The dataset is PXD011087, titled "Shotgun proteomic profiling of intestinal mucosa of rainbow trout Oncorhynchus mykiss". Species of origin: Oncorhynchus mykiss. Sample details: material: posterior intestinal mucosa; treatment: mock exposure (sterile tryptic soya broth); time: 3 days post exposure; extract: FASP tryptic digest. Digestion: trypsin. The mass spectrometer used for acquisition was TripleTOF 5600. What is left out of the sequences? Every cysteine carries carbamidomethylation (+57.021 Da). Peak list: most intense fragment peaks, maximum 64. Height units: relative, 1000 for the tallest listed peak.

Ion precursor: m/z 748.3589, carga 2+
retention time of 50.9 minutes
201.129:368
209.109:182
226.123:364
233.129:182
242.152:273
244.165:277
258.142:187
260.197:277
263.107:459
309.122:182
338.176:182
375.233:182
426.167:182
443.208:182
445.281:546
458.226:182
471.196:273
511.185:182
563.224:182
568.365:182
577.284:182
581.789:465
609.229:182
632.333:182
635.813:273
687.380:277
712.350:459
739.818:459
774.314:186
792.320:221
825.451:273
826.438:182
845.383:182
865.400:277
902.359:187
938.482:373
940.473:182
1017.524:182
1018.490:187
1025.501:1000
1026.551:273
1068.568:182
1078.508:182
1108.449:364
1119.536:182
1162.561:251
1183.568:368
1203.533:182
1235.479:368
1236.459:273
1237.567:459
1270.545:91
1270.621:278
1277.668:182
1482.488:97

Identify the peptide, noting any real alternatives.
* DFAHSSFQMGLQK | 0.90

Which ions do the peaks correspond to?
258.142 y2-NH3, 263.107 b2, 445.281 y4, 471.196 b4, 581.789 y10²⁺, 774.314 b7-H2O, 792.320 b7, 938.482 y8, 1025.501 y9, 1108.449 b10, 1162.561 y10, 1203.533 b11-H2O